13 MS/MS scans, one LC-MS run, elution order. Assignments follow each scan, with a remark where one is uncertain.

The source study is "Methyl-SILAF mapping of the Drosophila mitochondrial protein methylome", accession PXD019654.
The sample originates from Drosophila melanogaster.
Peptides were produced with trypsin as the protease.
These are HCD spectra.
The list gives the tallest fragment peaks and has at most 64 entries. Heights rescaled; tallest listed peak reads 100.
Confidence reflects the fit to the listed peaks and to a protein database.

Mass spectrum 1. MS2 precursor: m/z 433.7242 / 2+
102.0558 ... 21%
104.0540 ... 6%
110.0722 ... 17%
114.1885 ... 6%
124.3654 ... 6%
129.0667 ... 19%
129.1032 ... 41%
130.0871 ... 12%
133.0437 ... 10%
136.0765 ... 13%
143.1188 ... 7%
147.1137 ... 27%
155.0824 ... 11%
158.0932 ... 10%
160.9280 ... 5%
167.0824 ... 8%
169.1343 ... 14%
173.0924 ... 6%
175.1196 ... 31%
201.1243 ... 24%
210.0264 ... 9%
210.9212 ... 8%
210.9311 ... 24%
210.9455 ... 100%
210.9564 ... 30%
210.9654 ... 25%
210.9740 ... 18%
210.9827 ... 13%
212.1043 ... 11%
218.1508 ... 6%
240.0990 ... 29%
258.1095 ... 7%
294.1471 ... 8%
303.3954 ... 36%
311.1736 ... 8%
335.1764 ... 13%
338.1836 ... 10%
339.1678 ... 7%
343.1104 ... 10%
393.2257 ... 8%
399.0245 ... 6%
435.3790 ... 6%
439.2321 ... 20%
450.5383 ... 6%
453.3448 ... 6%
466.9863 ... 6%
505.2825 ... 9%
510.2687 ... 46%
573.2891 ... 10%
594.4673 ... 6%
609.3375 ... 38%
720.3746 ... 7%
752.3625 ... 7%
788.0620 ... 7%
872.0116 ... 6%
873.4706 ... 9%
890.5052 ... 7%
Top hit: EQVATYR, probability 0.90
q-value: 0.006
Peak annotations:
102.0558 ... 21% a1
104.0540 ... 6% none
110.0722 ... 17% none
114.1885 ... 6% none
124.3654 ... 6% none
129.0667 ... 19% none
129.1032 ... 41% none
130.0871 ... 12% none
133.0437 ... 10% none
136.0765 ... 13% Imm-Y
143.1188 ... 7% none
147.1137 ... 27% none
155.0824 ... 11% none
158.0932 ... 10% y1-NH3
160.9280 ... 5% none
167.0824 ... 8% none
169.1343 ... 14% none
173.0924 ... 6% none
175.1196 ... 31% y1
201.1243 ... 24% none
210.0264 ... 9% none
210.9212 ... 8% none
210.9311 ... 24% none
210.9455 ... 100% none
210.9564 ... 30% none
210.9654 ... 25% none
210.9740 ... 18% none
210.9827 ... 13% none
212.1043 ... 11% none
218.1508 ... 6% none
240.0990 ... 29% b2-H2O
258.1095 ... 7% b2
294.1471 ... 8% none
303.3954 ... 36% none
311.1736 ... 8% none
335.1764 ... 13% none
338.1836 ... 10% y2
339.1678 ... 7% b3-H2O
343.1104 ... 10% none
393.2257 ... 8% none
399.0245 ... 6% none
435.3790 ... 6% none
439.2321 ... 20% y3
450.5383 ... 6% none
453.3448 ... 6% none
466.9863 ... 6% none
505.2825 ... 9% none
510.2687 ... 46% y4
573.2891 ... 10% none
594.4673 ... 6% none
609.3375 ... 38% y5
720.3746 ... 7% y6-NH3
752.3625 ... 7% none
788.0620 ... 7% none
872.0116 ... 6% none
873.4706 ... 9% none
890.5052 ... 7% none

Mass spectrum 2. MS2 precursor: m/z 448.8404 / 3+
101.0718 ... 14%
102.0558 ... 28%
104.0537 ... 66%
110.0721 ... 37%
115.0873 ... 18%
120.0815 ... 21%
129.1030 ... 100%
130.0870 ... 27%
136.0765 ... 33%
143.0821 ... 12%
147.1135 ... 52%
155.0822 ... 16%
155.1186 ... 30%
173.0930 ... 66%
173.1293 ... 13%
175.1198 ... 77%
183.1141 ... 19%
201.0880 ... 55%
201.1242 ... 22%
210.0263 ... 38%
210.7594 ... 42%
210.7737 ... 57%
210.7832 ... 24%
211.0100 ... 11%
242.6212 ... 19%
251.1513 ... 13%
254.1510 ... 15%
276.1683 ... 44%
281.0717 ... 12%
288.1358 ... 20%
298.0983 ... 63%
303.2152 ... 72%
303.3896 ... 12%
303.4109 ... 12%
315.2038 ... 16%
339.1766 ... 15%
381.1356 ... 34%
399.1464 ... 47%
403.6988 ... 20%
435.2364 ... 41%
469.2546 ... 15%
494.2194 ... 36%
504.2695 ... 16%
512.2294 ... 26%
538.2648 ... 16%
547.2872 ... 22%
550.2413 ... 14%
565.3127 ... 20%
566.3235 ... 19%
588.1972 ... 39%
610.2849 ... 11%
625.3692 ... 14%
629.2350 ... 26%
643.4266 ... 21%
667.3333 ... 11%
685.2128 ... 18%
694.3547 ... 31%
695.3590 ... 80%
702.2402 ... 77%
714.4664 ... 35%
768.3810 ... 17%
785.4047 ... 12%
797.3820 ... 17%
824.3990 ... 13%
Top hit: not identified

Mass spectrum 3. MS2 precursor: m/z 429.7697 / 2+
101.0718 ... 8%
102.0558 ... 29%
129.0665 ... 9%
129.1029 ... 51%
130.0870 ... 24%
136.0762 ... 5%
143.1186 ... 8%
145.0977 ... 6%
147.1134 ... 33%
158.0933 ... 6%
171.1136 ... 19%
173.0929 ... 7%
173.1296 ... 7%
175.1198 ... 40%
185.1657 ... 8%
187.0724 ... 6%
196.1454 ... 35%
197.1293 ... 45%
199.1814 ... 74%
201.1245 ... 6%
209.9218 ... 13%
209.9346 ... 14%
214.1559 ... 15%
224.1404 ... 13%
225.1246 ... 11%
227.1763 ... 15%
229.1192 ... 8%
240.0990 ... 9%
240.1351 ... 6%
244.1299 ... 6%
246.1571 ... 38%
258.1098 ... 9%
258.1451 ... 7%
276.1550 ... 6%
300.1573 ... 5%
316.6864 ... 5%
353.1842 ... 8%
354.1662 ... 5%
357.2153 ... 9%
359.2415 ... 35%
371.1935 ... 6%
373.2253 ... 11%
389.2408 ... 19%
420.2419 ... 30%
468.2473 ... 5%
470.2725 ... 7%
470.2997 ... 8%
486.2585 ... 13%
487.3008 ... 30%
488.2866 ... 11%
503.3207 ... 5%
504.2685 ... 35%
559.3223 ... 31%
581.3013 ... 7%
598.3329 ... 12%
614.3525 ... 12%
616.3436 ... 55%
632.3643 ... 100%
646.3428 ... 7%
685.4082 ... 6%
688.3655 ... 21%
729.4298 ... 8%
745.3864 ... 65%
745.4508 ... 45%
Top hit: LLKDLEK, probability 0.98
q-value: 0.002
Peak annotations:
101.0718 ... 8% none
102.0558 ... 29% Imm-E
129.0665 ... 9% none
129.1029 ... 51% y1-H2O
130.0870 ... 24% y1-NH3
136.0762 ... 5% none
143.1186 ... 8% none
145.0977 ... 6% none
147.1134 ... 33% y1
158.0933 ... 6% none
171.1136 ... 19% none
173.0929 ... 7% none
173.1296 ... 7% none
175.1198 ... 40% none
185.1657 ... 8% none
187.0724 ... 6% none
196.1454 ... 35% none
197.1293 ... 45% none
199.1814 ... 74% a2
201.1245 ... 6% none
209.9218 ... 13% none
209.9346 ... 14% none
214.1559 ... 15% none
224.1404 ... 13% none
225.1246 ... 11% none
227.1763 ... 15% b2
229.1192 ... 8% none
240.0990 ... 9% none
240.1351 ... 6% none
244.1299 ... 6% none
246.1571 ... 38% none
258.1098 ... 9% none
258.1451 ... 7% y2-H2O
276.1550 ... 6% y2
300.1573 ... 5% none
316.6864 ... 5% y5^2
353.1842 ... 8% none
354.1662 ... 5% none
357.2153 ... 9% int(LKD)
359.2415 ... 35% none
371.1935 ... 6% none
373.2253 ... 11% y6^2
389.2408 ... 19% y3
420.2419 ... 30% none
468.2473 ... 5% none
470.2725 ... 7% none
470.2997 ... 8% b4
486.2585 ... 13% y4-H2O
487.3008 ... 30% none
488.2866 ... 11% none
503.3207 ... 5% none
504.2685 ... 35% y4
559.3223 ... 31% none
581.3013 ... 7% none
598.3329 ... 12% none
614.3525 ... 12% y5-H2O
616.3436 ... 55% none
632.3643 ... 100% y5
646.3428 ... 7% none
685.4082 ... 6% none
688.3655 ... 21% none
729.4298 ... 8% none
745.3864 ... 65% none
745.4508 ... 45% y6
Probably mixed in: LGEAEIAR (2+), giving 171.1136 -> b2 | 175.1198 -> y1 | 246.1571 -> y2 | 300.1573 -> b3 | 359.2415 -> y3 | 371.1935 -> b4 | 488.2866 -> y4 | 559.3223 -> y5 | 688.3655 -> y6 | 745.3864 -> y7

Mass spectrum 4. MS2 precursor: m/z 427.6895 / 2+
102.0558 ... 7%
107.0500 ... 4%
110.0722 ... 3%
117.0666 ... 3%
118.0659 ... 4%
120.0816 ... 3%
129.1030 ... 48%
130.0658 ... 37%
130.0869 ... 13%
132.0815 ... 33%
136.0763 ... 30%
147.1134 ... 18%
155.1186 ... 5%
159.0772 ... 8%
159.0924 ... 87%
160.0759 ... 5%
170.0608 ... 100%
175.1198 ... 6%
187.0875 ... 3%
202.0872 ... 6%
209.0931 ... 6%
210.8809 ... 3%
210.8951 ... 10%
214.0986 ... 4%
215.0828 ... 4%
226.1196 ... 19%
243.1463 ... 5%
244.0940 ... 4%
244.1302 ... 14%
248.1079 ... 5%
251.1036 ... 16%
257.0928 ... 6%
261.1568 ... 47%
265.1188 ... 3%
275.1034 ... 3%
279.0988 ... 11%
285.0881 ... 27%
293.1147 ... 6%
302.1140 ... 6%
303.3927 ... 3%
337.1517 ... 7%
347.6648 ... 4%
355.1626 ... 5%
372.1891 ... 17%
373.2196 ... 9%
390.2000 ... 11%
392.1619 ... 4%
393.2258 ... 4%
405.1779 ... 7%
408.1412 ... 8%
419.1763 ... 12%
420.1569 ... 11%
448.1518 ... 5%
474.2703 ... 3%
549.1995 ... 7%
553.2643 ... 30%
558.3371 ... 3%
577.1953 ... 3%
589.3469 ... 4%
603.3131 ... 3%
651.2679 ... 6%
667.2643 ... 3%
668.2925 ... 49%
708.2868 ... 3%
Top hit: TAC[+57.0215]SSSNK, probability 0.35; something unlisted, probability 0.65
Peak annotations:
102.0558 ... 7% none
107.0500 ... 4% none
110.0722 ... 3% none
117.0666 ... 3% none
118.0659 ... 4% none
120.0816 ... 3% none
129.1030 ... 48% y1-H2O
130.0658 ... 37% none
130.0869 ... 13% y1-NH3
132.0815 ... 33% none
136.0763 ... 30% none
147.1134 ... 18% y1
155.1186 ... 5% none
159.0772 ... 8% none
159.0924 ... 87% none
160.0759 ... 5% none
170.0608 ... 100% none
175.1198 ... 6% none
187.0875 ... 3% none
202.0872 ... 6% none
209.0931 ... 6% none
210.8809 ... 3% none
210.8951 ... 10% none
214.0986 ... 4% none
215.0828 ... 4% none
226.1196 ... 19% none
243.1463 ... 5% y2-H2O
244.0940 ... 4% none
244.1302 ... 14% y2-NH3
248.1079 ... 5% none
251.1036 ... 16% none
257.0928 ... 6% none
261.1568 ... 47% y2
265.1188 ... 3% none
275.1034 ... 3% none
279.0988 ... 11% none
285.0881 ... 27% none
293.1147 ... 6% none
302.1140 ... 6% none
303.3927 ... 3% none
337.1517 ... 7% none
347.6648 ... 4% none
355.1626 ... 5% none
372.1891 ... 17% none
373.2196 ... 9% none
390.2000 ... 11% none
392.1619 ... 4% a4
393.2258 ... 4% none
405.1779 ... 7% none
408.1412 ... 8% none
419.1763 ... 12% precursor-NH3^2
420.1569 ... 11% b4
448.1518 ... 5% none
474.2703 ... 3% none
549.1995 ... 7% none
553.2643 ... 30% none
558.3371 ... 3% none
577.1953 ... 3% none
589.3469 ... 4% none
603.3131 ... 3% none
651.2679 ... 6% none
667.2643 ... 3% none
668.2925 ... 49% none
708.2868 ... 3% none

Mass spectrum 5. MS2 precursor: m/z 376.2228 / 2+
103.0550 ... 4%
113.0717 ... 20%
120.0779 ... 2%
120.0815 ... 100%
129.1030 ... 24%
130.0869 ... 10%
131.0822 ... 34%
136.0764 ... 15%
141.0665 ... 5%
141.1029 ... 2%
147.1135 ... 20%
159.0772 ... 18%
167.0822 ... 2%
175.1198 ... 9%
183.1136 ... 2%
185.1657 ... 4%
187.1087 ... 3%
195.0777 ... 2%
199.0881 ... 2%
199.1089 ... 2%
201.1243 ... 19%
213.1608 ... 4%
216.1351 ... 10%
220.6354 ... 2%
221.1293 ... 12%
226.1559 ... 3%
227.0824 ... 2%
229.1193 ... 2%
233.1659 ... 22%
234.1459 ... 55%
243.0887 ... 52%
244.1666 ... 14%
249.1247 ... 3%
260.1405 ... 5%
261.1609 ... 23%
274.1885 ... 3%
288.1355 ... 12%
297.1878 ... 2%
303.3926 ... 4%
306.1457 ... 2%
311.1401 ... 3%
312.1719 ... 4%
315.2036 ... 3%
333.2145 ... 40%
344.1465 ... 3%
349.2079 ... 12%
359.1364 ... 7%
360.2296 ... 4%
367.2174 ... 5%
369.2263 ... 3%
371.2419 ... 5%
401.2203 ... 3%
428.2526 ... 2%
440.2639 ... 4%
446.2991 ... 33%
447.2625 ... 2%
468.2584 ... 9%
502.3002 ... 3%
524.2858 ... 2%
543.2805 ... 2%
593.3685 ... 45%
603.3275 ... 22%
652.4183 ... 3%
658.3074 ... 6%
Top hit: GTFLVSK, probability 0.80; something unlisted, probability 0.20
Peak annotations:
103.0550 ... 4% none
113.0717 ... 20% none
120.0779 ... 2% none
120.0815 ... 100% Imm-F
129.1030 ... 24% y1-H2O
130.0869 ... 10% y1-NH3
131.0822 ... 34% a2
136.0764 ... 15% none
141.0665 ... 5% b2-H2O
141.1029 ... 2% none
147.1135 ... 20% y1
159.0772 ... 18% b2
167.0822 ... 2% none
175.1198 ... 9% none
183.1136 ... 2% none
185.1657 ... 4% int(LV-CO)
187.1087 ... 3% int(VS)
195.0777 ... 2% none
199.0881 ... 2% none
199.1089 ... 2% none
201.1243 ... 19% none
213.1608 ... 4% int(LV)
216.1351 ... 10% y2-H2O
220.6354 ... 2% none
221.1293 ... 12% int(TF-CO)
226.1559 ... 3% none
227.0824 ... 2% none
229.1193 ... 2% none
233.1659 ... 22% int(FL-CO)
234.1459 ... 55% y2
243.0887 ... 52% none
244.1666 ... 14% none
249.1247 ... 3% int(TF)
260.1405 ... 5% none
261.1609 ... 23% int(FL)
274.1885 ... 3% none
288.1355 ... 12% b3-H2O
297.1878 ... 2% y5^2
303.3926 ... 4% none
306.1457 ... 2% b3
311.1401 ... 3% none
312.1719 ... 4% none
315.2036 ... 3% y3-H2O
333.2145 ... 40% y3
344.1465 ... 3% none
349.2079 ... 12% none
359.1364 ... 7% none
360.2296 ... 4% int(FLV)
367.2174 ... 5% precursor-H2O^2
369.2263 ... 3% none
371.2419 ... 5% none
401.2203 ... 3% b4-H2O
428.2526 ... 2% none
440.2639 ... 4% none
446.2991 ... 33% y4
447.2625 ... 2% int(FLVS)
468.2584 ... 9% none
502.3002 ... 3% none
524.2858 ... 2% none
543.2805 ... 2% none
593.3685 ... 45% y5
603.3275 ... 22% none
652.4183 ... 3% none
658.3074 ... 6% none

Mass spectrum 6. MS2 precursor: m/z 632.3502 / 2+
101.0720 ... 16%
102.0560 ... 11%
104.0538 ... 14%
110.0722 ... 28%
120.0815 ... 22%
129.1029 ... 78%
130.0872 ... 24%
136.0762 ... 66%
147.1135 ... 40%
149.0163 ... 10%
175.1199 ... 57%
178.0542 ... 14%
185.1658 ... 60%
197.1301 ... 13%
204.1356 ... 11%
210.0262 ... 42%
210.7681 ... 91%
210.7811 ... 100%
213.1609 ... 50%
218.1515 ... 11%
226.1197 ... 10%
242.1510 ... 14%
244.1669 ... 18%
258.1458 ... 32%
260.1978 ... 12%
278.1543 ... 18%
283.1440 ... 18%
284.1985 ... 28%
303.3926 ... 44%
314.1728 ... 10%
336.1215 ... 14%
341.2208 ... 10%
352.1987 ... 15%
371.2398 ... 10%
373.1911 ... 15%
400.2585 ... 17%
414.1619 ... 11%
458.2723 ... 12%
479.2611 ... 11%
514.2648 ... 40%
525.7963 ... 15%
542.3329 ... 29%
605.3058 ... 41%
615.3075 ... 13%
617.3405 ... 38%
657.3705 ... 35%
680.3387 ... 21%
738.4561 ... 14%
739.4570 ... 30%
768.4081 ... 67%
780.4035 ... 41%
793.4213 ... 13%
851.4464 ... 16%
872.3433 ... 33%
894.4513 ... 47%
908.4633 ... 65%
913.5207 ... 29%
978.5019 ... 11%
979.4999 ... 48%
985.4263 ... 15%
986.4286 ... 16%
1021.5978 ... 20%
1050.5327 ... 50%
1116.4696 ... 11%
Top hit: unknown

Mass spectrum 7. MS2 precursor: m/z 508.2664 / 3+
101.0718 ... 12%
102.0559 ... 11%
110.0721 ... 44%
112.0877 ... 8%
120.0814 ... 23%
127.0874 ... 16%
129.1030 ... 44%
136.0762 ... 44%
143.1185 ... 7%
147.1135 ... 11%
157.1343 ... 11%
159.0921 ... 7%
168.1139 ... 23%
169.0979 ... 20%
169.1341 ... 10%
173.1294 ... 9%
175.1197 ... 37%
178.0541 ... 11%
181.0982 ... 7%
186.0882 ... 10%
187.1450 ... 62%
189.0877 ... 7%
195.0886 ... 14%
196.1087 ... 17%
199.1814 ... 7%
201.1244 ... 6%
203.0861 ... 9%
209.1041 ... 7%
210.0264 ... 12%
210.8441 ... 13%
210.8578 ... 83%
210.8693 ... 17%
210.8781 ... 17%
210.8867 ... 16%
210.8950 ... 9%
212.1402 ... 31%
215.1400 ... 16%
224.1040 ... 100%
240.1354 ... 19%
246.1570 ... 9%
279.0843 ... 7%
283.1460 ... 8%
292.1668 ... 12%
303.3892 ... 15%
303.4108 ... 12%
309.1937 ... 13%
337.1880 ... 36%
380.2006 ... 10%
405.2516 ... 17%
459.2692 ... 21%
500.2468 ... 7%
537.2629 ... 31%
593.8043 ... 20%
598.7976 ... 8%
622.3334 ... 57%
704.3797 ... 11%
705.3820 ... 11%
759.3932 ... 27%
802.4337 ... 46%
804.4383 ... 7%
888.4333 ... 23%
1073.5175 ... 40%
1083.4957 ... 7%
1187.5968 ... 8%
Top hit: unidentified

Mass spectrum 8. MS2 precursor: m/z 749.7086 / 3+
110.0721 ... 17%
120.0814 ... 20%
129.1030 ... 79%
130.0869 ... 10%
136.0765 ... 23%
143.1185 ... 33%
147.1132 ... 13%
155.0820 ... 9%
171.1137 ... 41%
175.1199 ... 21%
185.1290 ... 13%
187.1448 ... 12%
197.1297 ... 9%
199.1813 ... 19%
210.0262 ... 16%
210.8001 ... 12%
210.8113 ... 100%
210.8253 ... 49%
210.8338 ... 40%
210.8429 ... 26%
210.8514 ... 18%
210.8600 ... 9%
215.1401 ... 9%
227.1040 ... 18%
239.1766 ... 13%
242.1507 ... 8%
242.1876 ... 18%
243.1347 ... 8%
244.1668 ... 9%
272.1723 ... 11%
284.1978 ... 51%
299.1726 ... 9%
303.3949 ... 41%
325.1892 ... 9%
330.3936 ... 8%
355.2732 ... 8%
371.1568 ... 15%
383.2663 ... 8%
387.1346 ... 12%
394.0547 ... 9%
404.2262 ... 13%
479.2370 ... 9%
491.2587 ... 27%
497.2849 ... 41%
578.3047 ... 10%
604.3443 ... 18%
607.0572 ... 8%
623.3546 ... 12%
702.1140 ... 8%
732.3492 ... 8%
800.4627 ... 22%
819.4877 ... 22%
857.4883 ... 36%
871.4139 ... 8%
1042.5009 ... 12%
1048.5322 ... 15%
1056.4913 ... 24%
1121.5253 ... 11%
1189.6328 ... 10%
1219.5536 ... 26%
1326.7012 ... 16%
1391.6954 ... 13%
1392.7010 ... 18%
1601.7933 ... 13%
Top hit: none found

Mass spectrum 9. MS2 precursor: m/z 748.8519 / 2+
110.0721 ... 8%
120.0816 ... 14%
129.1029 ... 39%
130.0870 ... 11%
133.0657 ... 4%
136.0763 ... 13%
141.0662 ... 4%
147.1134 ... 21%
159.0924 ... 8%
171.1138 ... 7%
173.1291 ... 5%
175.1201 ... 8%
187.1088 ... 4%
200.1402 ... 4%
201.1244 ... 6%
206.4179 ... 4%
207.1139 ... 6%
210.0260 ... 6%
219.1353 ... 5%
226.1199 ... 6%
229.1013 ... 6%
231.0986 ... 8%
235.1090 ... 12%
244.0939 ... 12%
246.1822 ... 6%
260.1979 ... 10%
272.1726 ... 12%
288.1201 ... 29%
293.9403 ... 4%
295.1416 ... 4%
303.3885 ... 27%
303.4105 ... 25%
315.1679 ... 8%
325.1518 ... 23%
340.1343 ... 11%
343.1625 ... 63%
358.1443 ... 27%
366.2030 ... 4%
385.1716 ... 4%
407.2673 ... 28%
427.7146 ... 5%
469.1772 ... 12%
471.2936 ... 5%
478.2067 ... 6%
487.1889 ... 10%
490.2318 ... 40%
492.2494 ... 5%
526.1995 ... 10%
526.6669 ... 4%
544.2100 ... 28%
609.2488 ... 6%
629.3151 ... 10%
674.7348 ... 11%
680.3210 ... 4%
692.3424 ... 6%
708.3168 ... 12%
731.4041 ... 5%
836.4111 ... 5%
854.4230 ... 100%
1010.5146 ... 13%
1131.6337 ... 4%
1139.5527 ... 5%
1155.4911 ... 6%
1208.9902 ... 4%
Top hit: unassigned

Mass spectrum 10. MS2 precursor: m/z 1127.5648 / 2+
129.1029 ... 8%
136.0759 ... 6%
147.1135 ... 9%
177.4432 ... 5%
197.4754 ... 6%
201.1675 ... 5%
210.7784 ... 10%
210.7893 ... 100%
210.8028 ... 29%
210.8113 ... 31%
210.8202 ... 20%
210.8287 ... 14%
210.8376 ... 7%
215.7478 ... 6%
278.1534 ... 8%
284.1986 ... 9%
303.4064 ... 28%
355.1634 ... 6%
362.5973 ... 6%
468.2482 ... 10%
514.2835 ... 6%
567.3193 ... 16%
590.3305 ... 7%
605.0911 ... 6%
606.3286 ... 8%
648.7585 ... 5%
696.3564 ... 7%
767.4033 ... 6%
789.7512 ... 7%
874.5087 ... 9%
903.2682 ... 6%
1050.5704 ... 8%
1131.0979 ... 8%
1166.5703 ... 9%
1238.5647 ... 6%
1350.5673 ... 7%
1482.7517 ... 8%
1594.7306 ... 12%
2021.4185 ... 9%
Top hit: VAIETEETSKDSGSTLTNLMK, probability 0.90
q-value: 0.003
Peak annotations:
129.1029 ... 8% y1-H2O
136.0759 ... 6% none
147.1135 ... 9% y1
177.4432 ... 5% none
197.4754 ... 6% none
201.1675 ... 5% none
210.7784 ... 10% none
210.7893 ... 100% none
210.8028 ... 29% none
210.8113 ... 31% none
210.8202 ... 20% none
210.8287 ... 14% none
210.8376 ... 7% none
215.7478 ... 6% none
278.1534 ... 8% y2
284.1986 ... 9% b3
303.4064 ... 28% none
355.1634 ... 6% none
362.5973 ... 6% none
468.2482 ... 10% none
514.2835 ... 6% b5
567.3193 ... 16% none
590.3305 ... 7% none
605.0911 ... 6% none
606.3286 ... 8% y5
648.7585 ... 5% none
696.3564 ... 7% none
767.4033 ... 6% none
789.7512 ... 7% none
874.5087 ... 9% none
903.2682 ... 6% none
1050.5704 ... 8% none
1131.0979 ... 8% none
1166.5703 ... 9% y11
1238.5647 ... 6% none
1350.5673 ... 7% none
1482.7517 ... 8% y14
1594.7306 ... 12% none
2021.4185 ... 9% none

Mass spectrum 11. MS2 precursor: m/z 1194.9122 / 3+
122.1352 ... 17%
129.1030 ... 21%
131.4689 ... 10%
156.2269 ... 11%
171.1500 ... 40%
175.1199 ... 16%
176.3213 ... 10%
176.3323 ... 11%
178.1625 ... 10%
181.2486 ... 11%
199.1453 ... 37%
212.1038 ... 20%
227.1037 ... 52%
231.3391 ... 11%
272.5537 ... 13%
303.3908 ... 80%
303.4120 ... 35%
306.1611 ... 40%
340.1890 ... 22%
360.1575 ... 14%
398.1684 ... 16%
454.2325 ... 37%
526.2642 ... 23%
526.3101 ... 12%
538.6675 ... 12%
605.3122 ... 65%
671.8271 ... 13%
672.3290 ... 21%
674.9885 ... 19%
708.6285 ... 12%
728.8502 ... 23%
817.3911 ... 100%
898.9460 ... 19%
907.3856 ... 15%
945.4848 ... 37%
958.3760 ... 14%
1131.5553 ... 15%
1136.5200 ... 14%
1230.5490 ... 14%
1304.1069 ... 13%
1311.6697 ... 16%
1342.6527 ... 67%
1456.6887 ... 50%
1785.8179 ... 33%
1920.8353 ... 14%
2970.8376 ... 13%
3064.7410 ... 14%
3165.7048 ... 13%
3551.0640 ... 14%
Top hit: no reliable match

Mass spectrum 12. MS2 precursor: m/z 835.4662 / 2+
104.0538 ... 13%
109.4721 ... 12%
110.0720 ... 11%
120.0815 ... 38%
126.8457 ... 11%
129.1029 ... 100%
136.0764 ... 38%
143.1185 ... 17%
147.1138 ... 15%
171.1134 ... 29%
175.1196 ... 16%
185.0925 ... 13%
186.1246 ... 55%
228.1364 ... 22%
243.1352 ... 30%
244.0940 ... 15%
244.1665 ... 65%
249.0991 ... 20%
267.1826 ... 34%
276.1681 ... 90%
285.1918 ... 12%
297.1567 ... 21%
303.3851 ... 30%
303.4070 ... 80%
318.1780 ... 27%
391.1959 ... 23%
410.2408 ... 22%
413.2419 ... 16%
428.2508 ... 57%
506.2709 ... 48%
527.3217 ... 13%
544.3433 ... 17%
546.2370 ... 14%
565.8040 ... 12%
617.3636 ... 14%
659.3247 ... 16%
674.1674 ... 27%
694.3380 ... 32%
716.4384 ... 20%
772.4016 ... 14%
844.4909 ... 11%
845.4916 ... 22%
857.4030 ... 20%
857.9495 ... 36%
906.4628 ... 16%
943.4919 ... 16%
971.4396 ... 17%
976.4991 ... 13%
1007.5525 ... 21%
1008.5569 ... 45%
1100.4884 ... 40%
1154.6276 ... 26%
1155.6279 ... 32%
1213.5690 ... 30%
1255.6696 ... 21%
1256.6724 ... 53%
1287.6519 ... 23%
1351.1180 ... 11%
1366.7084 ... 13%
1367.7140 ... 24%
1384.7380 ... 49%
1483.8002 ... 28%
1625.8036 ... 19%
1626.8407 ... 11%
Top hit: no confident match

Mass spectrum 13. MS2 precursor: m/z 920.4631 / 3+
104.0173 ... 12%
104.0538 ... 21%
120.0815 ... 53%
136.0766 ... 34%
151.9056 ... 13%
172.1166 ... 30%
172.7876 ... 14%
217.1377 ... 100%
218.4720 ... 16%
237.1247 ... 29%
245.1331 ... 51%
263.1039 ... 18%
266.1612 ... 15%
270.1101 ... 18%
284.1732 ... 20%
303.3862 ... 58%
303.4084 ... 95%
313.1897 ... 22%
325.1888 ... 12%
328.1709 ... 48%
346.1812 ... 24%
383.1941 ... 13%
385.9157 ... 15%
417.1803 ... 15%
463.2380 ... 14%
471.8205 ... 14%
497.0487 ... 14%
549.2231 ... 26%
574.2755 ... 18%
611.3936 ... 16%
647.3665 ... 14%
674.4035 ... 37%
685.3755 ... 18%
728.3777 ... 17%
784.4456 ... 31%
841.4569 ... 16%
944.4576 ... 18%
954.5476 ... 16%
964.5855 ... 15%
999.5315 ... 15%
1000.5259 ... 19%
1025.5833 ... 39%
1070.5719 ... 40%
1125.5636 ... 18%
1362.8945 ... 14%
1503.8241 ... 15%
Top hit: no confident match